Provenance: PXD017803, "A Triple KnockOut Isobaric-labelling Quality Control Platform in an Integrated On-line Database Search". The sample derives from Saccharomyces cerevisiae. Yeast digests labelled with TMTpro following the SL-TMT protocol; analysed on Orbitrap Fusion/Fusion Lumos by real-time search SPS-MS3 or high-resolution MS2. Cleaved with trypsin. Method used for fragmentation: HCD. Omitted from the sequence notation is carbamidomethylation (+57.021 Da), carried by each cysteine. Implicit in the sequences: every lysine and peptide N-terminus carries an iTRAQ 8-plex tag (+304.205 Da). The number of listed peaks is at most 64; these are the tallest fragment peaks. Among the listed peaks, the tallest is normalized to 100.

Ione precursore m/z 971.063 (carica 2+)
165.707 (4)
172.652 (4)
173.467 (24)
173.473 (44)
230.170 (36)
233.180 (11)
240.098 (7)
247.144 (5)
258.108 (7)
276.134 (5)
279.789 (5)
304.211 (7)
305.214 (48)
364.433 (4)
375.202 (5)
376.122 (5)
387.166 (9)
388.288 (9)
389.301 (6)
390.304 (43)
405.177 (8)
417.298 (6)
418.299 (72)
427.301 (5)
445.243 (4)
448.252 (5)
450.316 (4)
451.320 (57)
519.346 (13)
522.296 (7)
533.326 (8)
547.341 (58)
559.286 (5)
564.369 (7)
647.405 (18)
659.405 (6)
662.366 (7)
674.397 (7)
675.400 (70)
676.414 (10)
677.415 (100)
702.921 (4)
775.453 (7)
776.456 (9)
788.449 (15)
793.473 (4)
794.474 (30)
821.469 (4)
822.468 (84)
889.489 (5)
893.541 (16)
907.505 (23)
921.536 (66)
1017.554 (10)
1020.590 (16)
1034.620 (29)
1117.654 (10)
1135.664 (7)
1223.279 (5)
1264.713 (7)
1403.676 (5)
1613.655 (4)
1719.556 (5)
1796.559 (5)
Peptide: IEQFVITEPEK (prob. 0.99)
Mods: only the fixed ones | Monoisotopic mass: 1940.1080 Da | Backbone bonds with an ion: 9 of 10 | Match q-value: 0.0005 | Source protein: Serine--tRNA ligase, cytoplasmic (SES1, P07284) | Protein's organism: Saccharomyces cerevisiae | Observed mass: 1940.111 Da
Annotated peaks: y1+ at 451.320; y3+ at 677.415; y5+ at 907.505; y6+ at 1020.590; b1+ at 418.299; b2+ at 547.341; b3+ at 675.400; b4+ at 822.468; b5+ at 921.536; b6+ at 1034.620; b7+ at 1135.664; b8+ at 1264.713; y3-H2O+ at 659.405; y4-H2O+ at 788.449; y5-H2O+ at 889.489; b7-H2O+ at 1117.654; a1+ at 390.304; a2+ at 519.346; a3+ at 647.405; a4+ at 794.474; a5+ at 893.541; internal EQ-H2O at 240.098; internal FV at 247.144; internal EQ at 258.108; internal QF at 276.134; internal QFV at 375.202; internal EQF-H2O at 387.166; internal EQF at 405.177; tag ion at 305.214; b3+ M+1 at 676.414